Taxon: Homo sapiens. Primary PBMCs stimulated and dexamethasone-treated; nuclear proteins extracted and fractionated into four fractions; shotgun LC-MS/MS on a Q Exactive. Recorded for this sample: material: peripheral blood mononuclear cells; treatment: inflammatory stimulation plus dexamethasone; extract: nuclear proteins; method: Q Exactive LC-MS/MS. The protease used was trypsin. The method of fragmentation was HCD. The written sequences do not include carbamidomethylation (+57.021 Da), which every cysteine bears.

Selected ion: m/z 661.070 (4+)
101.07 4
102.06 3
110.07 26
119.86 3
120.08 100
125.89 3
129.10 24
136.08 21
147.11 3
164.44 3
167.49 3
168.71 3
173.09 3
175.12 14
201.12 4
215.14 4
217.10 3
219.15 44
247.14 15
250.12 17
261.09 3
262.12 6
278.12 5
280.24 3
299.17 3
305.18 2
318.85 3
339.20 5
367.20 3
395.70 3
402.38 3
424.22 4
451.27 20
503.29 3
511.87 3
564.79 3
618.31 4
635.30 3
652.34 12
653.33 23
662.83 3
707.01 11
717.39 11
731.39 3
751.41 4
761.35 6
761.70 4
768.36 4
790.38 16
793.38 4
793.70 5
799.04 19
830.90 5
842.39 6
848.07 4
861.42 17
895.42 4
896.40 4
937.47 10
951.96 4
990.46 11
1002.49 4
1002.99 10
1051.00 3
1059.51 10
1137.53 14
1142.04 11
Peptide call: VFNYNTLERVHMFEAHSDYIR
Posterior probability: 0.99
Intensity explained: 68%
Backbone bonds with an ion: 14 of 20
Protein: Coatomer subunit beta' (COPB2, P35606)
Position in protein: 83-103
Protein's organism: Homo sapiens
Observed mass: 2640.251 Da
Fragment assignments:
175.12	y1
451.27	y3
653.33	y5
790.38	y6
395.70	y6^2
861.42	y7
990.46	y8
1137.53	y9
830.90	y13^2
895.42	y14^2
951.96	y15^2
1002.49	y16^2
1059.51	y17^2
799.04	y19^3
848.07	y20^3
247.14	b2
1051.00	y17-17^2
219.15	a2
215.14	internal TL
250.12	internal NY-28
262.12	internal FN
278.12	internal NY
102.06	imm. E
110.07	imm. H
120.08	imm. F
136.08	imm. Y
1002.99	y16^2 13C